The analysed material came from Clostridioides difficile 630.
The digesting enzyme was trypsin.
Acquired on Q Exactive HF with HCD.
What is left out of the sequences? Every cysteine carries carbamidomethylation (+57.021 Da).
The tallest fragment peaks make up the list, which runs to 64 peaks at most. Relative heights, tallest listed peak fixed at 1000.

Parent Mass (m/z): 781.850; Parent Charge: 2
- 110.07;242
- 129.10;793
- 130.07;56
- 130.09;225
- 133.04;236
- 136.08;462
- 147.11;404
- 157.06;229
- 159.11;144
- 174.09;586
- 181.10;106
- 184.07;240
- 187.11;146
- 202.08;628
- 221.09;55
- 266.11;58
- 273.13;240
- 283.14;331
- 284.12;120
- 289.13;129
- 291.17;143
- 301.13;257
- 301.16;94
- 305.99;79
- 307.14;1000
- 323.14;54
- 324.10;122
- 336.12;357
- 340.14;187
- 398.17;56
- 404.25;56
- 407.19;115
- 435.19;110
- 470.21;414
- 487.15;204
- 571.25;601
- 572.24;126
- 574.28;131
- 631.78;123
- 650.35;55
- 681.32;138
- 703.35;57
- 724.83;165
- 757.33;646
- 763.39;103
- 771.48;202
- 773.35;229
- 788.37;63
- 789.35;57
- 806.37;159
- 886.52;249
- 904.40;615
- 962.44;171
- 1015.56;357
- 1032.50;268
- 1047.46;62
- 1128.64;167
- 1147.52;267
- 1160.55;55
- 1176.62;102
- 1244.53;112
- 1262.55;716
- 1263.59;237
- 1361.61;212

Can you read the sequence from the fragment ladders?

The precursor ion (m/z 781.850, charge 2+) has a neutral mass of 1561.685 Da.

y ions, from the C-terminus, starting at water plus a proton (19.018):
y1 147.11: +128.09 = K
y2 307.14: +160.03 = C(+57.02)
y3 470.21: +163.07 = Y
y4 571.25: +101.04 = T
y5 757.33: +186.08 = W
y6 904.40: +147.07 = F
y7 1032.50: +128.10 = K
y8 1147.52: +115.02 = D
y9 1262.55: +115.03 = D
y10 1361.61: +99.06 = V
From the final y ion to the full peptide (MH+): 201.08 = maybe N + S; order not shown

b series from the N-terminal end, starting value H+ (1.007):
b2 202.08: +201.07 = maybe N + S; order not shown
b(n) 806.37: +604.29 = a gap that this step does not resolve

Combined: <gap 201.07>VDDKFWTYCK. These steps give only the mass of each gap.

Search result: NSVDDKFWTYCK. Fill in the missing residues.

201.07 = NS (calculated 201.075)
The peptide's calculated mass is 1561.687 Da.

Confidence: 99%
Peak annotations:
307.14,y2
129.10,y1-H2O
1262.55,y9
757.33,y5
202.08,b2
904.40,y6
571.25,y4
174.09,a2
136.08,immonium Y
470.21,y3
147.11,y1
283.14,b3-H2O
1032.50,y7
1147.52,y8
184.07,b2-H2O
133.04,immonium C(cam)
130.09,y1-NH3
1361.61,y10
724.83,y11²⁺
806.37,b7
187.11,internal-SV
159.11,internal-SV-CO
681.32,y10²⁺
289.13,y2-H2O
631.78,y9²⁺
324.10,internal-YC
284.12,b3-NH3
1244.53,y9-H2O
788.37,b7-H2O
789.35,b7-NH3
398.17,b4-H2O